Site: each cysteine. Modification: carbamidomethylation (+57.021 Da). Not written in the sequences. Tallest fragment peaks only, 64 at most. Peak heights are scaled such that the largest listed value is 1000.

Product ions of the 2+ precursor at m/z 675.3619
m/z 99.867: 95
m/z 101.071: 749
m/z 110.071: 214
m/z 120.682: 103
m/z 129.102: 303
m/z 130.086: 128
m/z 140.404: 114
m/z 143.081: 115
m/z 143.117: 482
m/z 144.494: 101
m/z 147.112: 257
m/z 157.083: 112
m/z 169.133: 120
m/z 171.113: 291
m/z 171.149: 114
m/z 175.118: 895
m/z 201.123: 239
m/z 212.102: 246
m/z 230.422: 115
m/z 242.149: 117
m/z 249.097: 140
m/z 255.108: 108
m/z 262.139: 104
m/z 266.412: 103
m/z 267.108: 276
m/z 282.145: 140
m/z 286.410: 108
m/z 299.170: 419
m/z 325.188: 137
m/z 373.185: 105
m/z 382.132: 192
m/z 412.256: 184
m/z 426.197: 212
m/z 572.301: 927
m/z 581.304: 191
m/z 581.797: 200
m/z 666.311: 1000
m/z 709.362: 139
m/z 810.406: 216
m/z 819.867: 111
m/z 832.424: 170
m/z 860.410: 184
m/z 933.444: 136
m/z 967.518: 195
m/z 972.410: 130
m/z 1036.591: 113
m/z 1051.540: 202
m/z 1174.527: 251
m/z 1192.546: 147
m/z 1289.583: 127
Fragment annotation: 572.301 y_5; 101.071 immonium Q; 143.117 a_2; 299.170 b_3; 129.102 y_1-H2O; 171.113 b_2; 147.112 y_1; 810.406 y_7; 110.071 immonium H; 426.197 internal PNVD; 581.797 y_10-NH3++; 581.304 y_10-H2O++; 412.256 b_4; 282.145 b_3-NH3; 709.362 y_6; 130.086 y_1-NH3; 262.139 y_2
Leading candidate: GLQLQTHPNVDK (0.99)
Monoisotopic mass: 1348.7099 Da
Share of listed intensity explained: 45%
Bond coverage: 8 of 11
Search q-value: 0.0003
Protein: Coatomer subunit delta (ARCN1, A0A671UKN7)
Organism: Sparus aurata
Residues the ladder does not order: G1-L2, P8-V10

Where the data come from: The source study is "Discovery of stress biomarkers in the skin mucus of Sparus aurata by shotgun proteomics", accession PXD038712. This sample is of Sparus aurata origin. Sample details: material: skin mucus; treatment: hypoxia. The peptides come from proteins digested with trypsin. The data come from Q Exactive.